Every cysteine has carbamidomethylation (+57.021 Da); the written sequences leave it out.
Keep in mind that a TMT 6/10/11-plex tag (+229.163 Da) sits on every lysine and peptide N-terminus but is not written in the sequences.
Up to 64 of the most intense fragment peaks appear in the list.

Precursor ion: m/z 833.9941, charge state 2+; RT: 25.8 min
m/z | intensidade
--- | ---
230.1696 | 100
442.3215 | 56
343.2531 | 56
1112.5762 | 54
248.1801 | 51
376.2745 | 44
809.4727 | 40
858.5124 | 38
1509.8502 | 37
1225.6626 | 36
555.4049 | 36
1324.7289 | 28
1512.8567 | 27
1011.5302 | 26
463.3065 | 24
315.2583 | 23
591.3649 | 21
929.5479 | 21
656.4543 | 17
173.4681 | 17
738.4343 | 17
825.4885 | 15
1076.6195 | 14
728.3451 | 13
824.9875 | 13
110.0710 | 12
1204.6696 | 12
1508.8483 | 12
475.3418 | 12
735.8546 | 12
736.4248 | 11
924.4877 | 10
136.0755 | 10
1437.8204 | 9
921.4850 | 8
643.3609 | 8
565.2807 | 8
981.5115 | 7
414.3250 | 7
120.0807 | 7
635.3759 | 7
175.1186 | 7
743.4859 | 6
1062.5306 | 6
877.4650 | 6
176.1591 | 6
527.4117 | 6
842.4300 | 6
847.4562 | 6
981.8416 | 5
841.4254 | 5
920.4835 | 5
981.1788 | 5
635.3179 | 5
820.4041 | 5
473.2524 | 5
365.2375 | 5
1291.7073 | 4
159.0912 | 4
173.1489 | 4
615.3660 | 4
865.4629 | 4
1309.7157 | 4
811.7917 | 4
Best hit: LVITSDAFQSK (near certain)
PTMs: only the fixed ones; Formula: C70[13C]8H129N15[15N]2O22; Mass error: +1.8 ppm; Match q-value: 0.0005; Taxon: Chaetomium thermophilum; Neutral mass: 1665.974 Da
Identified fragments: [(230.1696, "whole tag"), (442.3215, "b_2+"), (343.2531, "b_1+"), (1112.5762, "y_8+"), (376.2745, "y_1+"), (809.4727, "y_5+"), (858.5124, "b_6+"), (1225.6626, "y_9+"), (555.4049, "b_3+"), (1324.7289, "y_10+"), (1011.5302, "y_7+"), (463.3065, "y_2+"), (315.2583, "a_1+"), (591.3649, "y_3+"), (929.5479, "b_7+"), (656.4543, "b_4+"), (738.4343, "y_4+"), (825.4885, "prec-H2O++ isotope"), (1076.6195, "b_8+"), (824.9875, "prec-H2O++"), (1204.6696, "b_9+"), (414.3250, "a_2+"), (120.0807, "F immonium"), (743.4859, "b_5+"), (527.4117, "a_3+"), (1291.7073, "b_10+")]

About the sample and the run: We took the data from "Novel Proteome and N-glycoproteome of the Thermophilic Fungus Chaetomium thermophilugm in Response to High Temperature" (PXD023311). In terms of species, the sample is from Thermochaetoides thermophila. Sample details: strain: CGMCC 3.17990; material: mycelium; medium: CCM medium; time: 3 days growth; temperature: 30, 50 and 55 °C mixed in one TMT set; fraction: 16. The protease here was trypsin. Recorded with HCD fragmentation (instrument: Q Exactive Plus).